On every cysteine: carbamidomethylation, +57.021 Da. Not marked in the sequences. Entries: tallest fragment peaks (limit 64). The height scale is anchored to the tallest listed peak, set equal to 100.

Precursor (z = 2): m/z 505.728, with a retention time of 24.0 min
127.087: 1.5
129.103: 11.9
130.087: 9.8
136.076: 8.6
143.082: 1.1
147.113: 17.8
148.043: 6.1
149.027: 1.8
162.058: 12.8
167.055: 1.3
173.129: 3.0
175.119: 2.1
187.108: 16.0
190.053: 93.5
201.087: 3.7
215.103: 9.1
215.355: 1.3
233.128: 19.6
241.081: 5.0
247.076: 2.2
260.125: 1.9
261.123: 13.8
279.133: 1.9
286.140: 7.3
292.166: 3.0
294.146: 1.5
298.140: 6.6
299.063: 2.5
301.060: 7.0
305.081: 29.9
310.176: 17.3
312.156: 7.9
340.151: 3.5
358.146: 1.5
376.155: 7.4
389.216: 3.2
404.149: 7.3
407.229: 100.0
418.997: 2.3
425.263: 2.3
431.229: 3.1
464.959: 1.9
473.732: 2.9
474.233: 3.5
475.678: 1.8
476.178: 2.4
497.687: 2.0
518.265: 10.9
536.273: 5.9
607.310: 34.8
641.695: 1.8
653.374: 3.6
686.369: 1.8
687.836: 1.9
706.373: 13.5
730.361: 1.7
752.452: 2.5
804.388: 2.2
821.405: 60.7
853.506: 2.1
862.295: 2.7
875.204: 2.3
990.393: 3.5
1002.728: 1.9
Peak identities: 147.113: y1 | 310.176: y2 | 407.229: y3 | 536.273: y4 | 607.310: y5 | 706.373: y6 | 821.405: y7 | 190.053: b1 | 305.081: b2 | 404.149: b3 | 129.103: y1-H2O | 130.087: y1-NH3 | 292.166: y2-H2O | 389.216: y3-H2O | 518.265: y4-H2O | 260.125: y4-NH3^2 | 241.081: b2-CH4SO | 340.151: b3-CH4SO | 162.058: a1 | 376.155: a3 | 473.732: prec-CH4SO^2 | 187.108: int. DV-CO | 201.087: int. AE | 215.103: int. DV | 233.128: int. PY-CO | 261.123: int. PY | 286.140: int. DVA | 298.140: int. AEP | 136.076: immonium Y
Best match: [Acetyl]-M[Oxidation]DVAEPYK
Confidence in the match: confident
Modifications: acetylation on the N-terminus and oxidation on M1
Molecular formula: C44H67N9O16S
Precursor neutral mass: 1009.441 Da
Order not fixed by the main ion series: none

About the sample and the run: The sample under study is from Homo sapiens. Protease for the digest: trypsin. Precursor fragmentation: HCD.